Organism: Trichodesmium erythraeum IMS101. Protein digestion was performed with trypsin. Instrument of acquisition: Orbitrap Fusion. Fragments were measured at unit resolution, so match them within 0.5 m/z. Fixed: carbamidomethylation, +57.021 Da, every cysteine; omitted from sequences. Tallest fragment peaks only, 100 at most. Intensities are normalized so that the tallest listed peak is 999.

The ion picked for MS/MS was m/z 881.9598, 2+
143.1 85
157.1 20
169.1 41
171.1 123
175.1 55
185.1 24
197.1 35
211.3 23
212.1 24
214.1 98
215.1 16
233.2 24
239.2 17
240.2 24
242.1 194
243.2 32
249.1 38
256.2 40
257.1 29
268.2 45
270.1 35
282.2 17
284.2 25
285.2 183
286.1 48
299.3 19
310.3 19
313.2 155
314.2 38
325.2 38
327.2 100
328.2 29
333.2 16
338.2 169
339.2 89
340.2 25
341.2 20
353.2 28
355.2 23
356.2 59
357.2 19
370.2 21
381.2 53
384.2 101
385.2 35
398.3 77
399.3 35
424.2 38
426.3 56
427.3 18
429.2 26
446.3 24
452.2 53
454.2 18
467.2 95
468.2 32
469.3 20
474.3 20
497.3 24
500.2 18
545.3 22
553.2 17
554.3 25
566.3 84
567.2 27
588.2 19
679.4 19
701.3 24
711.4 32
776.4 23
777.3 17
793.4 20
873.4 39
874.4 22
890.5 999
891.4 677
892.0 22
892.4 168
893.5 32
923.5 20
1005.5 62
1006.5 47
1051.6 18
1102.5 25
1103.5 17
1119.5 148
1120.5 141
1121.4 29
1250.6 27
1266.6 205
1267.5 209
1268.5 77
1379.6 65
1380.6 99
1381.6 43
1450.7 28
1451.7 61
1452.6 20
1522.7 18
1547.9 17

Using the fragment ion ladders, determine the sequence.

A precursor at m/z 881.9598 with charge 2+ means a neutral mass of 1761.905 Da.

The y ladder begins at 19.018 (water plus a proton) and is read from the C-terminus:
y1 175.1: +156.1 = R
y2 338.2: +163.1 = Y
y3 467.2: +129.0 = E
y4 566.3: +99.1 = V
y5 679.4: +113.1 = L/I
y6 793.4: +114.0 = N
y7 890.5: +97.1 = P
y8 1005.5: +115.0 = D
y9 1119.5: +114.0 = N
y10 1266.6: +147.1 = F
y11 1379.6: +113.0 = L/I
y12 1450.7: +71.1 = A
Final y -> MH+: 312.2 = perhaps R + R

b ladder, starting at 1.007 for a proton, read from the N-terminus:
b2 171.1: +170.1 = possibly A + V, or G + L/I (order not shown)
b3 242.1: +71.0 = A
b4 313.2: +71.1 = A
b5 384.2: +71.0 = A
b6 497.3: +113.1 = L/I

These singly charged ions give only part of the sequence: [gap 170.1]AAALFNDPNLVEYR. Leu and Ile weigh the same, so both are written L.

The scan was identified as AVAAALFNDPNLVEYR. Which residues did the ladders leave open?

- AV: calculated 170.106, observed 170.1
Calculated mass 1761.905 Da; observed 1761.905 Da.

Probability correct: 0.99
Ions assigned: 175.1 is y(1), 338.2 is y(2), 467.2 is y(3), 566.3 is y(4), 679.4 is y(5), 793.4 is y(6), 890.5 is y(7), 1005.5 is y(8), 1119.5 is y(9), 1266.6 is y(10), 1379.6 is y(11), 1450.7 is y(12), 171.1 is b(2), 242.1 is b(3), 313.2 is b(4), 384.2 is b(5), 497.3 is b(6), 157.1 is y(1)-H2O, 776.4 is y(6)-NH3, 1102.5 is y(9)-NH3, 143.1 is a(2), 214.1 is a(3), 285.2 is a(4), 356.2 is a(5), 385.2 is b(5) M+1, 468.2 is y(3) M+1, 567.2 is y(4) M+1, 891.4 is y(7) M+1, 1006.5 is y(8) M+1, 1103.5 is y(9)-NH3 M+1